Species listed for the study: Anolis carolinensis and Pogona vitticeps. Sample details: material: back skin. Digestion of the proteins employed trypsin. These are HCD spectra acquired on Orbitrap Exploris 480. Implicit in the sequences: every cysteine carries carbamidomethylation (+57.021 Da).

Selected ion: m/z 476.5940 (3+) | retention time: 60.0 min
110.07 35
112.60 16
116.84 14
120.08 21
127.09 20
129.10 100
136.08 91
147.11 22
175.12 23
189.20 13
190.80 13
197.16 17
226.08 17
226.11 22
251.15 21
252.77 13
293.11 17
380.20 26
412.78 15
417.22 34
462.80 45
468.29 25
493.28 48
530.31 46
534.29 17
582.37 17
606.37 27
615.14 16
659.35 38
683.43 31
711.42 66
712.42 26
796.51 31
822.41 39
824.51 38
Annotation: 175.12 is y1 +R; 417.22 is y3 +NQ; 530.31 is y4 +I; 659.35 is y5 +E; 822.41 is y6 +Y; 251.15 is b2 +HL; 380.20 is b3 +E; 493.28 is b4 +I; 606.37 is b5 +I; 293.11 is internal YE; 110.07 is immonium H; 136.08 is immonium Y
First choice: HLEIIYEINQR (99%)
Modified residues: none
Chemical formula: C64H102N18O19
Precursor mass error: +2.3 ppm
Matched intensity: 42%
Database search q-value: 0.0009
Source protein: Alpha-1,4 glucan phosphorylase (PYGM, A0A6J0UG01)
Organism: Pogona vitticeps
Order taken from the database: H1-L2, N9-Q10